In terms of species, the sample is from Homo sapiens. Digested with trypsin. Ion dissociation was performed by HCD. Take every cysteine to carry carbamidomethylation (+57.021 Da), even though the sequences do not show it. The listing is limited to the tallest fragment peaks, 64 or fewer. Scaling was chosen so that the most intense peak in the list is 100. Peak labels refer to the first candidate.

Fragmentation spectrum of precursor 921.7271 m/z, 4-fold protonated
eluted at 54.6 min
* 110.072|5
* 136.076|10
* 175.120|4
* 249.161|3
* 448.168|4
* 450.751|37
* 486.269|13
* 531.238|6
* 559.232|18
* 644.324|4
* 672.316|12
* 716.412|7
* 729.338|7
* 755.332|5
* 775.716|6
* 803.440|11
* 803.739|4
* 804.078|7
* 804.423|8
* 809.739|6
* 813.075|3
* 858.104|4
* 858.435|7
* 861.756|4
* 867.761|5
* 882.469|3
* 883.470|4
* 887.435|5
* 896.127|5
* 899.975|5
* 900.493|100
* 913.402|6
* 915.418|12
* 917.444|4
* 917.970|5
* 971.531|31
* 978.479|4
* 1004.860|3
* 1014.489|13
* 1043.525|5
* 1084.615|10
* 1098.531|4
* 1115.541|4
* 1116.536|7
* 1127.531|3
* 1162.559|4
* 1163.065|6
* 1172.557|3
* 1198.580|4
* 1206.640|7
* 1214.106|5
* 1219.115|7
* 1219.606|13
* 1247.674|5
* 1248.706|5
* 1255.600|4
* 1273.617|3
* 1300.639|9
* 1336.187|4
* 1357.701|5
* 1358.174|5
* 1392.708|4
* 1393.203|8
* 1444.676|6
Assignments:
| m/z | ion |
|---|---|
| 110.072 | immonium H |
| 136.076 | immonium Y |
| 175.120 | y1 |
| 450.751 | y8(2+) |
| 486.269 | y9(2+) |
| 531.238 | a4 |
| 559.232 | b4 |
| 644.324 | a5 |
| 672.316 | b5 |
| 716.412 | y6 |
| 729.338 | b6 |
| 803.440 | y7 |
| 804.423 | y23(3+) |
| 813.075 | b23(3+) |
| 883.470 | y8-17 |
| 900.493 | y8 |
| 915.418 | b7 |
| 971.531 | y9 |
| 1004.860 | y29(3+) |
| 1014.489 | b8 |
| 1084.615 | y10 |
| 1115.541 | b9 |
| 1162.559 | b22(2+) |
| 1163.065 | b22(2+)+i |
| 1172.557 | b10 |
| 1219.115 | b23(2+) |
| 1219.606 | b23(2+)+i |
| 1247.674 | y11 |
| 1255.600 | b11-18 |
| 1273.617 | b11 |
| 1300.639 | b24(2+) |
| 1392.708 | b26(2+) |
| 1393.203 | b26(2+)+i |
| 1444.676 | b14 |
Top candidate: [Gln->pyro-Glu]-QFYHLGWVTGTGGGISLKHGDEIYIAPSGVQKER
Match probability: 0.99
Chemical formula: C168H251N45O49; Calculated monoisotopic mass: 3682.8532 Da; Precursor error: +7.1 ppm; Bonds covered: 17 of 33; From protein: Methylthioribulose-1-phosphate dehydratase (APIP, Q96GX9); Taxon: Homo sapiens; Neutral mass: 3682.879 Da; Order not fixed by the main ion series: Q1-H4, I15-E22, G29-E33